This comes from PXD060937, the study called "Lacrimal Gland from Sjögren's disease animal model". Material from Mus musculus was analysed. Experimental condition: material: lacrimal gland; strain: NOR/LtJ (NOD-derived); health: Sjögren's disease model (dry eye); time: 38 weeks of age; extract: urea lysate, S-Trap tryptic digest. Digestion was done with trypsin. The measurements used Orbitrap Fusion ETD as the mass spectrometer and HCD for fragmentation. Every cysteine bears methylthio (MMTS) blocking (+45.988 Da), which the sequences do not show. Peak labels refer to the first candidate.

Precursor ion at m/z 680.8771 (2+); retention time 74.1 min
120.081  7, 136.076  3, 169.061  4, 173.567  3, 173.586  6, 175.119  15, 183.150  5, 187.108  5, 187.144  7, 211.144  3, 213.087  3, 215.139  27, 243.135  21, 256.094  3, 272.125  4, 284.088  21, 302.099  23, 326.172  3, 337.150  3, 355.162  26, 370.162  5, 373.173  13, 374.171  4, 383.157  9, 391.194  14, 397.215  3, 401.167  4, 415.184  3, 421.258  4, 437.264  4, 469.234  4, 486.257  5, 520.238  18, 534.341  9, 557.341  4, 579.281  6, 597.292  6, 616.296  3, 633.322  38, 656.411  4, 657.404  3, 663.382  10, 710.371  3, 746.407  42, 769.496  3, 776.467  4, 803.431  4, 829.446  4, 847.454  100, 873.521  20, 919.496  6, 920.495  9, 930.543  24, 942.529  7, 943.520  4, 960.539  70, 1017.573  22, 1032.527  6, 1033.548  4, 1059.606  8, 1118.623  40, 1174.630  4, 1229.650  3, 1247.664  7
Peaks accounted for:
175.12 → y(1)
421.26 → y(3)
534.34 → y(4)
663.38 → y(5)
776.47 → y(6)
873.52 → y(7)
437.26 → y(7)^2+
930.54 → y(8)
1017.57 → y(9)
1118.62 → y(10)
1247.66 → y(11)
243.14 → b(2)
1229.65 → y(11)-H2O
326.17 → b(3)-H2O
215.14 → a(2)
120.08 → imm(F)
Peptide call: IETSGPLELFVR
Assignment confidence: 0.99
Modifications: none
Calculated mass: 1359.7398 Da
Matched intensity: 29%
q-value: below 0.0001
Order not fixed by the main ion series: F10-V11
Apparently also in the isolation window: EGDVLTLLESER, charge 2, m/z 680.85; its peaks: b(3) 302.10, y(3) 391.19, b(4) 401.17, y(4) 520.24, y(5) 633.32, y(6) 746.41, y(7) 847.45, y(8) 960.54, y(9) 1059.61, y(10) 1174.63